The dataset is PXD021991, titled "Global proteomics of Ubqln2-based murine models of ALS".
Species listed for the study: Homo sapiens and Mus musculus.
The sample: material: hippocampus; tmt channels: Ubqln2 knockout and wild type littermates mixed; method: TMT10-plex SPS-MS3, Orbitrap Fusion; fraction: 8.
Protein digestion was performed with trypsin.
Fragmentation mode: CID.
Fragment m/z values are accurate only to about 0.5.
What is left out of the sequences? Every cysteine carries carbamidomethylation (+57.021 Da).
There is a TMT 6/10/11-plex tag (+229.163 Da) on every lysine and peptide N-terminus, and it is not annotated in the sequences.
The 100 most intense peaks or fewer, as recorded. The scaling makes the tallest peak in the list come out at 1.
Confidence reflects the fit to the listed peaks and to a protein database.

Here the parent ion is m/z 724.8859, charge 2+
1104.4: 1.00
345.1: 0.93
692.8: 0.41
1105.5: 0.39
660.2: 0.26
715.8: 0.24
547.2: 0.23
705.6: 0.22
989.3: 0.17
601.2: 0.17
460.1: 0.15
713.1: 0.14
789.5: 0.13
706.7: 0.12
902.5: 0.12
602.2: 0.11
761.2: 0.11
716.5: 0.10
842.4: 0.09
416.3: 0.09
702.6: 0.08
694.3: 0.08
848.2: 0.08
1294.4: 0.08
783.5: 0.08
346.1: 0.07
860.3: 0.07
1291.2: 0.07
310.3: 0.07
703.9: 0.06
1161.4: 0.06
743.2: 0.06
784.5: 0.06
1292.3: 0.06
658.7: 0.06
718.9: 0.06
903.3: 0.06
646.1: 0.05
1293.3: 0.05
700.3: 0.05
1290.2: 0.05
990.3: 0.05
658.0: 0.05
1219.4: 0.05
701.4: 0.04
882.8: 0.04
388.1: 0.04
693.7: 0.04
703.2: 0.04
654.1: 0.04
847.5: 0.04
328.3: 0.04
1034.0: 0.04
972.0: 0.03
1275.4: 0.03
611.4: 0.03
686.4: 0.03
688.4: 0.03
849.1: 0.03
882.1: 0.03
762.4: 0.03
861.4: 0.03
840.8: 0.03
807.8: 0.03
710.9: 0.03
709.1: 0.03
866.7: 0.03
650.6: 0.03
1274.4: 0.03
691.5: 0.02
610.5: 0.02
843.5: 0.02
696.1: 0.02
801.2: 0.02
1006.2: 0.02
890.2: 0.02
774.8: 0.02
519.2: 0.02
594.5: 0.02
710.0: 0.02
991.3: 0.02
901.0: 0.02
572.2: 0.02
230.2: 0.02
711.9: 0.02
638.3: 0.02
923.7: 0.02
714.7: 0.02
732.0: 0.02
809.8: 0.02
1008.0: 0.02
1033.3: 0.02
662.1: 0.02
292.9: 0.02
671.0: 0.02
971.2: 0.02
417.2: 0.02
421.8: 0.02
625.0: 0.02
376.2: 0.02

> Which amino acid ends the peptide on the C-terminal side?
Arginine, i.e. R.

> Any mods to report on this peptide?
No, there is none to report.

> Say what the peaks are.
1104.4 -> y10, 345.1 -> y3 or b1, 1105.5 -> y10 iso1, 660.2 -> b4, 715.8 -> p-H2O^2, 547.2 -> b3, 989.3 -> b7, 460.1 -> y4, 789.5 -> y7, 902.5 -> y8, 761.2 -> b5, 842.4 -> b6-H2O, 416.3 -> b2, 860.3 -> b6, 1161.4 -> b9, 743.2 -> b5-H2O, 903.3 -> y8 iso1, 990.3 -> b7 iso1, 388.1 -> a2, 861.4 -> b6 iso1, 843.5 -> b6-H2O iso1, 519.2 -> a3, 572.2 -> y5-NH3, 1033.3 -> y9, 417.2 -> b2 iso1

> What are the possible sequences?
DAMITVEDGIR
Confidence: secure, 99%

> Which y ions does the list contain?
y4, y7, y8, y9 and y10.

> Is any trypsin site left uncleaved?
No missed sites.